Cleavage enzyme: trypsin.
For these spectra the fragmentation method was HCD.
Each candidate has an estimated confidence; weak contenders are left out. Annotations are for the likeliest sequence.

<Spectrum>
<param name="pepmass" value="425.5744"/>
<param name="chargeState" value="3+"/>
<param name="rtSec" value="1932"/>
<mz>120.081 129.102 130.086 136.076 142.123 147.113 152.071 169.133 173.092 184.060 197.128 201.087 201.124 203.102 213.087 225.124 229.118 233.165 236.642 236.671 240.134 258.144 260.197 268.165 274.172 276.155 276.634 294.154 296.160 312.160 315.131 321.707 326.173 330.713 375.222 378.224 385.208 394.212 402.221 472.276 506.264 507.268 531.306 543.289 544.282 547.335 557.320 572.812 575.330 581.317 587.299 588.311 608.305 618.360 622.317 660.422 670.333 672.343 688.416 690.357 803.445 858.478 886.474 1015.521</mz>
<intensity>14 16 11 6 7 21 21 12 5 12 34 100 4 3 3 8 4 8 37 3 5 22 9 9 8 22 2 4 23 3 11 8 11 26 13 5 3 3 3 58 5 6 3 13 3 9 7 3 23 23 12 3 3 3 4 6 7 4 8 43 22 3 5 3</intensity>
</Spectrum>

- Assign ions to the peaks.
  147.113: y(1)
276.155: y(2)
375.222: y(3)
472.276: y(4)
236.642: y(4)++
587.299: y(5)
294.154: y(5)++
581.317: y(10)++
575.330: b(5)
688.416: b(6)
803.445: b(7)
402.221: b(7)++
129.102: y(1)-H2O
130.086: y(1)-NH3
258.144: y(2)-H2O
557.320: b(5)-H2O
233.165: a(2)
547.335: a(5)
660.422: a(6)
326.173: LDP internal
120.081: imm. F

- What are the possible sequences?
  LFRGTLDPVEK
Probability correct: 0.99

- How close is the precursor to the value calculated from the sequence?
  Against the calculated m/z of 425.5750, the error is -1.3 ppm.